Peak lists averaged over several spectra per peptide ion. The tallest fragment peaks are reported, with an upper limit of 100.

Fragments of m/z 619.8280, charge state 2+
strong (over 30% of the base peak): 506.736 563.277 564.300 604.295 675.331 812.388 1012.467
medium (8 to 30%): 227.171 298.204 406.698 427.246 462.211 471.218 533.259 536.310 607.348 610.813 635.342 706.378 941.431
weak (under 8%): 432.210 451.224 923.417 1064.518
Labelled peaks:
y7	675.331
y8	812.388
y6	604.295
y10^2	506.736
y10	1012.467
y11^2	563.277
b5	564.300
y8^2	406.698
b6	635.342
y9	941.431
y5	533.259
prec-H2O^2	610.813
a5	536.310
y9^2	471.218
b3	298.204
b2	227.171
b7	706.378
y9-H2O^2	462.211
a6	607.348
b4	427.246
y4	432.210
b11	1064.518
y9-H2O	923.417
int. LAEH	451.224
Top candidate: LLAEHAATAADR
Match probability: 0.99
Mods: none
Formula: C52H87N17O18
Theoretical neutral mass: 1237.6415 Da
Matched intensity: 100%
Bonds covered: 9 of 11

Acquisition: Sample origin: Zea mays. Tandem mass spectra were obtained by CID.